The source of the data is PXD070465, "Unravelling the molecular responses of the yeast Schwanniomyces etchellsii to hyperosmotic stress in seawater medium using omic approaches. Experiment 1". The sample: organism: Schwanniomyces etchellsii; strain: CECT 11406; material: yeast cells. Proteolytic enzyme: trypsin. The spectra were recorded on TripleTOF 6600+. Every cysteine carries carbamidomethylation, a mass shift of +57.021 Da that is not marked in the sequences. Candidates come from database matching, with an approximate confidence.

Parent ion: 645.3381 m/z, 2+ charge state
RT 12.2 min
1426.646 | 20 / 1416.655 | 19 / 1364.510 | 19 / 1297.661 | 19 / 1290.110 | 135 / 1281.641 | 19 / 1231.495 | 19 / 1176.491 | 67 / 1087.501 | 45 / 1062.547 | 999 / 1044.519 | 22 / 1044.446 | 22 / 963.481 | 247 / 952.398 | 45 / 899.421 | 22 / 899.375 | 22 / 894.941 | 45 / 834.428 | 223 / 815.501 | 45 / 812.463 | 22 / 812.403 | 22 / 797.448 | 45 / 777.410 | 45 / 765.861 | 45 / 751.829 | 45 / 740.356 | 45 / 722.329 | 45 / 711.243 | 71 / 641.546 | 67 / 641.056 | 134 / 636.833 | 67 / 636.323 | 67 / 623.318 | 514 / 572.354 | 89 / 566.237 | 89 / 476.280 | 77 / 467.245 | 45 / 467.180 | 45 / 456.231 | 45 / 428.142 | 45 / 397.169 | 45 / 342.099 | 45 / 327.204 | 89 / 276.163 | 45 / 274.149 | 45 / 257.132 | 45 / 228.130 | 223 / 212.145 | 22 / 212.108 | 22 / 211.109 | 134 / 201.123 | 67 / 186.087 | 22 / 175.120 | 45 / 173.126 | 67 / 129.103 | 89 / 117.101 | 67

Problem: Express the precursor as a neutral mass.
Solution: The value is 1288.662 Da, the product of (m/z − 1.00728) and 2.

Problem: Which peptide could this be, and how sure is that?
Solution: VQVEGDSVTVTR (confidence 99%)

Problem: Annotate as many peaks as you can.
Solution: 175.120 = y1, 276.163 = y2, 476.280 = y4, 777.410 = y7, 834.428 = y8, 963.481 = y9, 1062.547 = y10, 228.130 = b2, 327.204 = b3, 1044.519 = y10-H2O, 211.109 = b2-NH3, 636.323 = precursor-H2O^2, 636.833 = precursor-NH3^2, 201.123 = internal VT

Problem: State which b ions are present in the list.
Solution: b2 and b3.

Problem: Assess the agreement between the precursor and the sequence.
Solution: The calculated value is m/z 645.3384, and the resulting error is -0.5 ppm.

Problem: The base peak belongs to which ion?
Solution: m/z 1062.547 is identified as y10, representing the last 10 residues (VEGDSVTVTR), charge 1+.